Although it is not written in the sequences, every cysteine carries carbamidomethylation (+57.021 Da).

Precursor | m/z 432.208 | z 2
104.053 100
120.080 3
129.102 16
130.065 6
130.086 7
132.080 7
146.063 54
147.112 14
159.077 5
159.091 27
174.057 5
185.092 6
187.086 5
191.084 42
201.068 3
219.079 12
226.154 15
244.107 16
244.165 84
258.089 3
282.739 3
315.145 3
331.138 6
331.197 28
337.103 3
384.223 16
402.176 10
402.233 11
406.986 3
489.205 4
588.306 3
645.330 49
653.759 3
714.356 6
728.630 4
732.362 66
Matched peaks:
147.112  y1 +K
244.165  y2 +P
331.197  y3 +S
402.233  y4 +A
588.306  y5 +W
645.330  y6 +G
732.362  y7 +S
219.079  b2 +MS
129.102  y1-H2O
130.086  y1-NH3
226.154  y2-H2O
384.223  y4-H2O
714.356  y7-H2O
201.068  b2-H2O
258.089  b3-H2O
191.084  a2
159.077  int. AS
185.092  int. SP
244.107  int. GW
315.145  int. GWA
331.138  int. SGW
402.176  int. SGWA
104.053  Imm-M
159.091  Imm-W
Candidates, best first:
1) MSGWASPK (high)
Modified residues: none
Formula: C38H58N10O11S
Monoisotopic mass: 862.4007 Da
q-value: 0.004
Protein: Aconitate hydratase, mitochondrial (DASC09_030410, A0AAV5QMB7)

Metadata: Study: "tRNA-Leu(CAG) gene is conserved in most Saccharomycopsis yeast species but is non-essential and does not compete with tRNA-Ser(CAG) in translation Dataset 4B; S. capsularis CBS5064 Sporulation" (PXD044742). The sample under study is from Saccharomycopsis capsularis. Conditions of this sample: strain: CBS 5064; material: cells; treatment: sporulation conditions; medium: YM agar; time: 24 days at 25 °C. The protease used was trypsin. Which instrument? Q Exactive. Peaks come from MaxQuant's processed lists, in which most multiply charged fragments are given as 1+.